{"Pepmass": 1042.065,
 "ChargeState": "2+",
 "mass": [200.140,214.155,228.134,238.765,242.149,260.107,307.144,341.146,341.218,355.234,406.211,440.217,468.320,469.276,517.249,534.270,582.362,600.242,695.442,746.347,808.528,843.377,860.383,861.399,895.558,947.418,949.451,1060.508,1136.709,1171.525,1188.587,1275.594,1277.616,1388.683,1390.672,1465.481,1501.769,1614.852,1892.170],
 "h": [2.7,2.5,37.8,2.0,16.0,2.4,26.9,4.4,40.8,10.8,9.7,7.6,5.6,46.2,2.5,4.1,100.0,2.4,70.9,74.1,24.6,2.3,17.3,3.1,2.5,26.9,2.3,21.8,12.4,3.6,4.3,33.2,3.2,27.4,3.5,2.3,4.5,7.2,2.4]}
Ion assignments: {"1388.68": "y12", "1501.77": "y13", "1614.85": "y14", "469.28": "b4", "582.36": "b5", "695.44": "b6"}
Leading candidate: KPKDILKPFDLEAC[+57.0215]PPSK, probability 60%; else something unlisted, probability 40%
Observed mass: 2082.115 Da

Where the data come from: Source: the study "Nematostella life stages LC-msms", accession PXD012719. Origin (species): Nematostella vectensis. Protein digestion was performed with trypsin. Analysis was carried out on Q Exactive. The software merged each recognised isotope cluster into one peak at charge 1.